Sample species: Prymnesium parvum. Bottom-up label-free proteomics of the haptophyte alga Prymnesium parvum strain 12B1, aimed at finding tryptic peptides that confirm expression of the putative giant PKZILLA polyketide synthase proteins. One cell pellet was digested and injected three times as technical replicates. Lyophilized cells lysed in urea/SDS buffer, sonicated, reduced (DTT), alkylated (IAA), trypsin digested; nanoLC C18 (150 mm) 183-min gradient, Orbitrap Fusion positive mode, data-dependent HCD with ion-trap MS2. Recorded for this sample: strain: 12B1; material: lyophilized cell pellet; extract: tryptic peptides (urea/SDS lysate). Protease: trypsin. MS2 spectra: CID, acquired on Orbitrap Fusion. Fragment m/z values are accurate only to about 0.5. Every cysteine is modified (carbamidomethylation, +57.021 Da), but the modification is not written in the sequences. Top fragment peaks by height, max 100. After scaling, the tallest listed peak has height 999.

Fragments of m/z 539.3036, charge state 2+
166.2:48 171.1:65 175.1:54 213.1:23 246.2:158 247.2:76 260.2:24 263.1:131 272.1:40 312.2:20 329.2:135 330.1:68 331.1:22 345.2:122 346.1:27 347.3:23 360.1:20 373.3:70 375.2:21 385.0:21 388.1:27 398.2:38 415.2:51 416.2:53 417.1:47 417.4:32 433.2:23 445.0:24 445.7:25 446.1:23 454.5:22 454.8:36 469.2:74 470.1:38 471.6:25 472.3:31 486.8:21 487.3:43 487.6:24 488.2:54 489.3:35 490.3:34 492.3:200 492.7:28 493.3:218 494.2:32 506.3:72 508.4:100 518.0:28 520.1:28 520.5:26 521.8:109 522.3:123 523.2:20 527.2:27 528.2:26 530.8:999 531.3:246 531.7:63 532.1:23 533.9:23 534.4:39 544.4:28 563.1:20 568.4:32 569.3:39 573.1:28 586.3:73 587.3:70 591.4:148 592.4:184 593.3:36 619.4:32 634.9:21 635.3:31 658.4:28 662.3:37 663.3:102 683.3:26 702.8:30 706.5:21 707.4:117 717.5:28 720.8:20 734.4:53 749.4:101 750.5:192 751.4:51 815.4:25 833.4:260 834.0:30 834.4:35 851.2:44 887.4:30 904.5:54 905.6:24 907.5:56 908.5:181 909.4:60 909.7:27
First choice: GLGTSAVFVAR [near certain, 99%]
Chemical formula: C48H80N14O14; Calculated mass: 1076.5978 Da; Explained intensity: 24%; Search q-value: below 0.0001; Protein match: Coatomer subunit alpha (AB1Y20_023311, A0AB34JGL1); Residues: 466-476
Fragment matches: b2 (171.1), y1 (175.1), y2 (246.2), b4 (329.2), y3 (345.2), b5-H2O (398.2), b5 (416.2), b6-H2O (469.2), b6 (487.3), y4 (492.3), b7 (586.3), y5 (591.4), y6 (662.3), y7 (749.4), y8-NH3 (833.4), y9 (907.5)